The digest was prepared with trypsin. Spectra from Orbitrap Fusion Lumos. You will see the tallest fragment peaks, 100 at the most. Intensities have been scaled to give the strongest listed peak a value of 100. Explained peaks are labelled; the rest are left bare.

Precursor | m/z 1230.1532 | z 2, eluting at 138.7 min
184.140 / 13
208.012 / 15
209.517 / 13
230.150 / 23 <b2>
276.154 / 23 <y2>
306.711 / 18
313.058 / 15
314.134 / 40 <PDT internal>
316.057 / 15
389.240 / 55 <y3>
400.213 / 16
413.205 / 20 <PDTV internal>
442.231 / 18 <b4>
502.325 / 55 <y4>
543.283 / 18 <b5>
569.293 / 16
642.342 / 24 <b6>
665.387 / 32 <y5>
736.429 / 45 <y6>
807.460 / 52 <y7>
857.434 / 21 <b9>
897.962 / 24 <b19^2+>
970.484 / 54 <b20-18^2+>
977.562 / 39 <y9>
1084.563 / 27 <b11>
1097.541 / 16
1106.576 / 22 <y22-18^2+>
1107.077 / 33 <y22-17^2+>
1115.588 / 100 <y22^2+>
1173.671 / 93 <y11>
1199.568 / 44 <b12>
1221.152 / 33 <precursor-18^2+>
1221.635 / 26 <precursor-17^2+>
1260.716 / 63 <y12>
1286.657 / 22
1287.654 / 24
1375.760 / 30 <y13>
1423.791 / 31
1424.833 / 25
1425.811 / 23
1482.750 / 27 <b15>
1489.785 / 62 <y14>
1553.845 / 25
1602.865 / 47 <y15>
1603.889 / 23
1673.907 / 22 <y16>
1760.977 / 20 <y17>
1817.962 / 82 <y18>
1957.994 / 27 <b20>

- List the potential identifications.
  TKPDTVGSALNDSPVGLAAYILEK, probability 99%